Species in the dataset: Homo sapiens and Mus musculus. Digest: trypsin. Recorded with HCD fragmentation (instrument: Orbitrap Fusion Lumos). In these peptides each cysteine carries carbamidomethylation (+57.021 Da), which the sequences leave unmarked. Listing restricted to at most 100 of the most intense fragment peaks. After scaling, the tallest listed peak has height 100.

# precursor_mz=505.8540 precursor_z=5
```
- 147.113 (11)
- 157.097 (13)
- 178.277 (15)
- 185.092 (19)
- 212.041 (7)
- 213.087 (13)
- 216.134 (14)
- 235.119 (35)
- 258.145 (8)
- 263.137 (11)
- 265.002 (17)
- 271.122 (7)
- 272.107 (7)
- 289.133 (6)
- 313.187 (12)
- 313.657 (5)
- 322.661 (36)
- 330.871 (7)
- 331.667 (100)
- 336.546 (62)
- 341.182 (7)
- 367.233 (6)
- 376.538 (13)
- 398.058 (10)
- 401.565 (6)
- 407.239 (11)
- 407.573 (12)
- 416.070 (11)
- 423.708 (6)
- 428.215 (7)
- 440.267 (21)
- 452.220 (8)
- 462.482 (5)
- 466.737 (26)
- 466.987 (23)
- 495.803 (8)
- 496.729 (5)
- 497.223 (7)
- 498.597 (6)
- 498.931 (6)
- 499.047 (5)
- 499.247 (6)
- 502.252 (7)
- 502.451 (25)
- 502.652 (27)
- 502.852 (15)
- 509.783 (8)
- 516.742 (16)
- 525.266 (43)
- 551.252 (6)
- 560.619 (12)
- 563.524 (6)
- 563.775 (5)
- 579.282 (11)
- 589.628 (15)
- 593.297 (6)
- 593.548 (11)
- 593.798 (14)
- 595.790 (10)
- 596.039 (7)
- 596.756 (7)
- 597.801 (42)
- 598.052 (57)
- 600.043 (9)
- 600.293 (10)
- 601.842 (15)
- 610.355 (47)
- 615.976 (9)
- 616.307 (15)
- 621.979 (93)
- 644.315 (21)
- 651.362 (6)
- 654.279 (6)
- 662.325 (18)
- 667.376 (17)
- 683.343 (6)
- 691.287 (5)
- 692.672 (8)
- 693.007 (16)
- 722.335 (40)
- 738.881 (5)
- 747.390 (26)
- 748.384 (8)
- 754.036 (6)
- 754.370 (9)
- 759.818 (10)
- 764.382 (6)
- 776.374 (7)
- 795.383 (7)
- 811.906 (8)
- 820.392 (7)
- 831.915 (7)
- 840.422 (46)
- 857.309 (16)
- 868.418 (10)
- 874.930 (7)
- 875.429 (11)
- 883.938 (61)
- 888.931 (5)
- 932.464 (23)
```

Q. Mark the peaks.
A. 331.667 [b(6)^2+], 621.979 [y(16)^3+], 336.546 [y(8)^3+], 883.938 [y(15)^2+], 610.355 [y(10)^2+], 840.422 [y(14)^2+], 525.266 [int(PSKPD)], 322.661 [b(6)-H2O^2+], 235.119 [b(2)], 502.652 [p-NH3^5+ iso1], 747.390 [y(12)^2+], 502.451 [p-NH3^5+], 932.464 [y(16)^2+], 644.315 [b(6)-H2O], 185.092 [int(PS)], 662.325 [b(6)], 667.376 [y(11)^2+], 693.007 [y(18)^3+ iso1], 516.742 [b(10)^2+], 502.852 [p-NH3^5+ iso2], 601.842 [y(10)-NH3^2+], 589.628 [y(15)^3+], 216.134 [int(SK)], 213.087 [int(PD)], 157.097 [int(PS-CO)], 313.187 [int(PSK)], 560.619 [y(14)^3+], 407.573 [y(10)^3+ iso1], 875.429 [y(15)-NH3^2+], 147.113 [y(1)], 407.239 [y(10)^3+], 759.818 [b(14)^2+], 452.220 [b(9)^2+], 495.803 [y(8)-NH3^2+], 258.145 [y(2)-NH3], 811.906 [y(13)^2+], 692.672 [y(18)^3+], 502.252 [p-H2O^5+], 596.756 [b(11)^2+], 831.915 [y(14)-NH3^2+], 341.182 [int(KPD)], 874.930 [y(15)-H2O^2+], 428.215 [int(SKPD)], 498.931 [y(12)^3+ iso1], 764.382 [y(20)^3+], 498.597 [y(12)^3+], 423.708 [b(8)^2+], 738.881 [y(12)-NH3^2+]

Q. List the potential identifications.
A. HPSKPDPSGECNPDLRLRGHQK (near certain, 99%)

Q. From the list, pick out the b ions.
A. b2, b6, b8, b9, b10, b11 and b14.

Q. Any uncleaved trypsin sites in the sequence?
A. 2; cleavage was missed after R16 and R18.